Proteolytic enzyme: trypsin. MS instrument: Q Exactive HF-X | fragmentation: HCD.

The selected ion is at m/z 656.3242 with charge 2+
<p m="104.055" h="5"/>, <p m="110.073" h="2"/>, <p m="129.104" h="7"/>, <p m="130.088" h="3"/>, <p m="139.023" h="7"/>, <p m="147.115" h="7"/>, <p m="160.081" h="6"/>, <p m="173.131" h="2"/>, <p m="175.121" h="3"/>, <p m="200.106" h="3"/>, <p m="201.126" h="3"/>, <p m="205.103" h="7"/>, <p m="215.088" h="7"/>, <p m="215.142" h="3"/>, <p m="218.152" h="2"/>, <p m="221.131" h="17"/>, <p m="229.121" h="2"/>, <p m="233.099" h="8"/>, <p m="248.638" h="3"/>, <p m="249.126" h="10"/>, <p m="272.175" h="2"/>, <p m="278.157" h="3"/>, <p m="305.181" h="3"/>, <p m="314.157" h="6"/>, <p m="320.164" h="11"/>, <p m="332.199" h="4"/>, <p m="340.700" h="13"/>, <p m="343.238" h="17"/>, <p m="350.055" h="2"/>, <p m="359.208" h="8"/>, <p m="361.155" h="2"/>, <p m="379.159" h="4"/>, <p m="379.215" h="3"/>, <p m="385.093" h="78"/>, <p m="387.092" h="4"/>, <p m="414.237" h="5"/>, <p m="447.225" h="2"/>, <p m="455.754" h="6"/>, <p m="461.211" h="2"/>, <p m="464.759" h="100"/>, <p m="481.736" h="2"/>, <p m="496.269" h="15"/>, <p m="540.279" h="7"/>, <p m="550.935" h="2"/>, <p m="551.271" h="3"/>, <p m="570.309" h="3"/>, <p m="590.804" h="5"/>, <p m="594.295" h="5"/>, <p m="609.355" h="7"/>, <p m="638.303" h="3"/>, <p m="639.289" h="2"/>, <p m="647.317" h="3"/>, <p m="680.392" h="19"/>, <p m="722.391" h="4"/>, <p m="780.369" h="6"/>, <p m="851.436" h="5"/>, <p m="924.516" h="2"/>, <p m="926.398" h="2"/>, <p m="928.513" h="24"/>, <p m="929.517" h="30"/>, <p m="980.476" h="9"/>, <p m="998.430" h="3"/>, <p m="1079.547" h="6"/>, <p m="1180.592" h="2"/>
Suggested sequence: MTVEEKFDNAK
ID confidence: near certain, 99%
PTMs: none
Molecular formula: C56H90N14O20S
Mass error: +12.3 ppm
Intensity explained: 20%
Cleavages seen: 10 of 10
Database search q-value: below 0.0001
Observed mass: 1310.634 Da
Order taken from the database: none
Interpreted peaks: 147.115 -> y1 | 218.152 -> y2 | 332.199 -> y3 | 447.225 -> y4 | 594.295 -> y5 | 722.391 -> y6 | 851.436 -> y7 | 980.476 -> y8 | 1079.547 -> y9 | 540.279 -> y9 2+ | 1180.592 -> y10 | 590.804 -> y10 2+ | 233.099 -> b2 | 461.211 -> b4 | 129.104 -> y1-H2O | 130.088 -> y1-NH3 | 201.126 -> y2-NH3 | 481.736 -> y8-H2O 2+ | 215.088 -> b2-H2O | 314.157 -> b3-H2O | 205.103 -> a2 | 647.317 -> precursor-H2O 2+ | 104.055 -> Imm-M